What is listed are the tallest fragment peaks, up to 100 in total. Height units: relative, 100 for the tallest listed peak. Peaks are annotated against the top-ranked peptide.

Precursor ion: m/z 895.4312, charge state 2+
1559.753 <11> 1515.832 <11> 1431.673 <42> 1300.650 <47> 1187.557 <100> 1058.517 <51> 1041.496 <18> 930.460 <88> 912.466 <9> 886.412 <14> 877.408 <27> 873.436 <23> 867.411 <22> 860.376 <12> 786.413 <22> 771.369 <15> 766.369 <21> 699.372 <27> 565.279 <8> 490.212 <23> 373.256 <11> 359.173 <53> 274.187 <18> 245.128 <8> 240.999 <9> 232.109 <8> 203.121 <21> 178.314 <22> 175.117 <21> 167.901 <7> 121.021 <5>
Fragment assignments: 175.117 y1 +R, 274.187 y2 +V, 373.256 y3 +V, 699.372 y6 +PND, 786.413 y7 +S, 873.436 y8 +S, 930.460 y9 +G, 1058.517 y10 +Q, 1187.557 y11 +E, 1300.650 y12 +L, 1431.673 y13 +M, 1559.753 y14 +Q, 359.173 b3 +MVQ, 490.212 b4 +M, 912.466 y9-18, 1041.496 y10-17, 771.369 y14-18^2, 203.121 a2, 886.412 prec-18^2
Likeliest peptide: MVQMLEQGSSPNDVVR
ID confidence: 99%
Competing matches: none in contention
Formula: C73H124N22O26S2 | Calculated monoisotopic mass: 1788.8499 Da | Mass error: -1.1 ppm | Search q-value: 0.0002 | Protein match: FGENESH: predicted gene_11.292 protein (FGENESH: predicted gene_11.292, A0A0K3CN93) | Species: Rhodotorula toruloides | Neutral mass: 1788.848 Da

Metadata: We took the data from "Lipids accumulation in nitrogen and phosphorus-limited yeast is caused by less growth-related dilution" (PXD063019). The study covers Yarrowia lipolytica and Rhodotorula toruloides. Conditions of this sample: strain: IFO0880; material: cells; method: label-free data-dependent acquisition, Orbitrap Fusion Lumos. Proteolysis was carried out with trypsin. Fragmentation: HCD.